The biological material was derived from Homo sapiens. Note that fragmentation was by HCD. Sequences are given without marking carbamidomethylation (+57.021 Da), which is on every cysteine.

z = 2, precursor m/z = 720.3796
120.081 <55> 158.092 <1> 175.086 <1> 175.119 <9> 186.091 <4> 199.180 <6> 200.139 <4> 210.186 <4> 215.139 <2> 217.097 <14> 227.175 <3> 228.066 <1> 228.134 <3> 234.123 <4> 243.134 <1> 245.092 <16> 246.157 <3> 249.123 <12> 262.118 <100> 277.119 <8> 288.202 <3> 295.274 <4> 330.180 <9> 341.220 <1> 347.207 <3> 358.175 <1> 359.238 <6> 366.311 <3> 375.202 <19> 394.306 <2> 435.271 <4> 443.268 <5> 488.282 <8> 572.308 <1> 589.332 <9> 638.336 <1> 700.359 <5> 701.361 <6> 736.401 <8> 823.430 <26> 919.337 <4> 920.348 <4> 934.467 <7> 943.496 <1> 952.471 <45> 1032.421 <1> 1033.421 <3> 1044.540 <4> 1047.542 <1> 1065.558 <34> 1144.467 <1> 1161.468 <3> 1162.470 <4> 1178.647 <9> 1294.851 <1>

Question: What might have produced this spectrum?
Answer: FNIIESFTELAR
Probability: 99%

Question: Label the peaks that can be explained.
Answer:
- immonium F, 120.081
- y1-17, 158.092
- y1, 175.119
- internal II-28, 199.180
- internal NI-28, 200.139
- internal IE-28, 215.139
- internal II, 227.175
- internal NI, 228.134
- a2, 234.123
- internal IE, 243.134
- b2-17, 245.092
- y2, 246.157
- internal FT, 249.123
- b2, 262.118
- internal NII, 341.220
- a3, 347.207
- b3-17, 358.175
- y3, 359.238
- b3, 375.202
- b4, 488.282
- y5-17, 572.308
- y5, 589.332
- y11-17(2+), 638.336
- y6, 736.401
- y7, 823.430
- b8-18, 934.467
- b8, 952.471
- y9-18, 1047.542
- y9, 1065.558
- y10, 1178.647